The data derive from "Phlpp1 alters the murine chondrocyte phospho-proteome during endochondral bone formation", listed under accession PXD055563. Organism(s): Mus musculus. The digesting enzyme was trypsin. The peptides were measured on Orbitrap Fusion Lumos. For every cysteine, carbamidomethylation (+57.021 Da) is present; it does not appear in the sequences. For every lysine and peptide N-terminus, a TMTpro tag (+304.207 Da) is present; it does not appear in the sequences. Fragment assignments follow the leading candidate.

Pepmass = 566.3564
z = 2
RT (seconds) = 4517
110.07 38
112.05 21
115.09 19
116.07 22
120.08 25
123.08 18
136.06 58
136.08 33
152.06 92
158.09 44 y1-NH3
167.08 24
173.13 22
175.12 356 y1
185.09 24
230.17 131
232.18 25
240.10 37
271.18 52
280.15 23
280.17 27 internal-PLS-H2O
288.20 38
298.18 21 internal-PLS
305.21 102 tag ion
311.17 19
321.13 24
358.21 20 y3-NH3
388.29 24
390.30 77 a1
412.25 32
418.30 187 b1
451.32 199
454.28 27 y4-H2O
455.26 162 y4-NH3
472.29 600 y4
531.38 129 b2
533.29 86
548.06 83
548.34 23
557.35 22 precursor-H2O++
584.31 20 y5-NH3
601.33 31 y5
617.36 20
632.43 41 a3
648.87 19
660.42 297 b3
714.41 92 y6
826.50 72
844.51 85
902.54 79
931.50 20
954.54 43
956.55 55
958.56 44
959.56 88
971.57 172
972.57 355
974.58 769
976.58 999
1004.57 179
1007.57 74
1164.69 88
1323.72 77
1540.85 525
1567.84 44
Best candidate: LLEPLSR
Estimated confidence: about even, 60%
Neutral mass: 1130.698 Da